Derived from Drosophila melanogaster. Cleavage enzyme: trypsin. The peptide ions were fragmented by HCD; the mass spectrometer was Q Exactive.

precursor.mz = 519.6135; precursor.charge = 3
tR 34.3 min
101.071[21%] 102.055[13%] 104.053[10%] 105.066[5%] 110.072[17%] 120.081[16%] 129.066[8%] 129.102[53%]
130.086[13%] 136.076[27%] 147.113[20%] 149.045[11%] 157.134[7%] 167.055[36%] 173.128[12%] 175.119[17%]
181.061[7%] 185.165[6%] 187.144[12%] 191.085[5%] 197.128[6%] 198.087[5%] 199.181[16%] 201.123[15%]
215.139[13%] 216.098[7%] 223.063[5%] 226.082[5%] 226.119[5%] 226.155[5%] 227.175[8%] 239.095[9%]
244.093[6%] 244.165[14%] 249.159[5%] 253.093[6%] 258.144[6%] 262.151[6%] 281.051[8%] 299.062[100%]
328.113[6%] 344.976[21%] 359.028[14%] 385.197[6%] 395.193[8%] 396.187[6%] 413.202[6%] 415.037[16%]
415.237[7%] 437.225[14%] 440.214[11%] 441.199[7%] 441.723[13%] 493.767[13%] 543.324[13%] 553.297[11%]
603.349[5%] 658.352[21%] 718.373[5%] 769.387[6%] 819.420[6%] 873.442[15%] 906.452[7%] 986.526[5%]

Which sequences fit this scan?
1. QDTLILSQN(+0.98)KGNPK | 99%

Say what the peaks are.
129.102: y1-H2O+ | 658.352: y6+ | 101.071: a1+ | 147.113: y1+ | 873.442: y8+ | 437.225: y8++ | 244.165: y2+ | 493.767: y9++ | 543.324: y5+ | 130.086: y1-NH3+ | 553.297: b5-H2O+ | 440.214: b4-H2O+ | 441.199: b4-NH3+ | 216.098: a2+ | 244.093: b2+ | 328.113: b3-NH3+ | 769.387: y7-NH3+ | 385.197: y7-NH3++ | 226.155: y2-H2O+ | 226.082: b2-H2O+ | 986.526: y9+